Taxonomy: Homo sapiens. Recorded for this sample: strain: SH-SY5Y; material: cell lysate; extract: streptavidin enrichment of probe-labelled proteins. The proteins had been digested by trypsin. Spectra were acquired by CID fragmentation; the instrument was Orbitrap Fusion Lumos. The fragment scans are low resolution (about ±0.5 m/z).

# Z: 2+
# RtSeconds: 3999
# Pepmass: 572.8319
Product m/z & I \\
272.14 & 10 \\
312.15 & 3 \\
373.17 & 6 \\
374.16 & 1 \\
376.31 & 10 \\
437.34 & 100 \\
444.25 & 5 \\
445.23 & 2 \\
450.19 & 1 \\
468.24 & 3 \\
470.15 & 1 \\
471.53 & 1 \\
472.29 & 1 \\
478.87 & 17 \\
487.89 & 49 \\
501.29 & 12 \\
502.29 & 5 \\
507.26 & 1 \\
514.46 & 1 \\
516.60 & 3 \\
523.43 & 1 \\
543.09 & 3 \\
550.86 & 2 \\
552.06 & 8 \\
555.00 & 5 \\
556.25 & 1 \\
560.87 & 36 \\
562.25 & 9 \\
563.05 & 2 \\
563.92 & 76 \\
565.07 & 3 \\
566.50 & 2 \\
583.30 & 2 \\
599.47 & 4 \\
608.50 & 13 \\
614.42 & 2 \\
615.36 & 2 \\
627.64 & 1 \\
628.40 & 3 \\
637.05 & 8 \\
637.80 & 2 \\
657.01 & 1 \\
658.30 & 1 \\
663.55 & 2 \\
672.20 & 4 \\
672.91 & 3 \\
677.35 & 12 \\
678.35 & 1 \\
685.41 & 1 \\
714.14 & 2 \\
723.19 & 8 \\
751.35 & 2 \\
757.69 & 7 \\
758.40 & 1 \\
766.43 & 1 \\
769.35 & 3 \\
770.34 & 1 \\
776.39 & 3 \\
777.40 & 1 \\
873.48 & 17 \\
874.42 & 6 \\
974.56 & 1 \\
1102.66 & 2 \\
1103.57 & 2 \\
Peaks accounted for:
376.31 y1
562.25 y2
677.35 y3
776.39 y4
873.48 y5
437.34 y5²⁺
487.89 y6²⁺
272.14 b3
468.24 b5
583.30 b6
769.35 b7
478.87 y6-H2O²⁺
751.35 b7-H2O
563.92 parent-H2O²⁺
678.35 y3 isotope
770.34 b7 isotope
777.40 y4 isotope
874.42 y5 isotope
Top hit: VATPVDWK[+229.1629]
Match probability: 0.99
Could also be: n/a
Theoretical neutral mass: 1143.6491 Da
Error: +0.1 ppm
Intensity explained: 64%
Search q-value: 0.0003
Protein: Peroxiredoxin-6 (PRDX6, P30041)
Residues: 175-182
Species: Homo sapiens
Measured neutral mass: 1143.649 Da
Residues the ladder does not order: V1-A2